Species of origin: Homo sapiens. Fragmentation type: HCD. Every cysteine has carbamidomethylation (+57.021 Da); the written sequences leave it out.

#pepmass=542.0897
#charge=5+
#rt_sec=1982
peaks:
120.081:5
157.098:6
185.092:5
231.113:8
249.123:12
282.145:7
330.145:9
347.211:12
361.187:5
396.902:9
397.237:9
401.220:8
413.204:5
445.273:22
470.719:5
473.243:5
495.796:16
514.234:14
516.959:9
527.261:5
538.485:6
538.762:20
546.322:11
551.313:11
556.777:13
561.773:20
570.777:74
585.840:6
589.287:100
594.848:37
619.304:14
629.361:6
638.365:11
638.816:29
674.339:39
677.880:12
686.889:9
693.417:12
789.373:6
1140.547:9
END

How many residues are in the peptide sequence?
It contains 25 residues.

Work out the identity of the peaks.
- y6, 693.417
- y6 2+, 347.211
- y8 2+ +PV, 445.273
- y9 2+ +T, 495.796
- y10 2+ +T, 546.322
- y11 2+ +P, 594.848
- y11 3+, 396.902
- y12 2+ +S, 638.365
- y13 2+ +P, 686.889
- b2 +SP, 185.092
- b7 2+, 413.204
- b8 2+ +D, 470.719
- b9 2+ +S, 514.234
- b10 +L, 1140.547
- b10 2+, 570.777
- b11 2+ +P, 619.304
- y11-H2O 2+, 585.840
- y12-H2O 2+, 629.361
- y13-H2O 2+, 677.880
- b3-H2O, 330.145
- b10-H2O 2+, 561.773
- a2, 157.098
- precursor-H2O 5+, 538.485
- int. PPS, 282.145
- y11 3+ 13C, 397.237

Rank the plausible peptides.
SPYSRPHDSLPPPSPTTPVPAPRPR - almost certain, 99%

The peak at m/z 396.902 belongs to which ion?
What appears at m/z 396.902 is y11 3+, namely the last 11 residues (PTTPVPAPRPR), charge 3+.

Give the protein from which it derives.
Docking protein 2 (DOK2, O60496), residues 269 to 293.

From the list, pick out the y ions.
y6, y8, y9, y10, y11, y12 and y13.

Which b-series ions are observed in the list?
b2, b7, b8, b9, b10 and b11.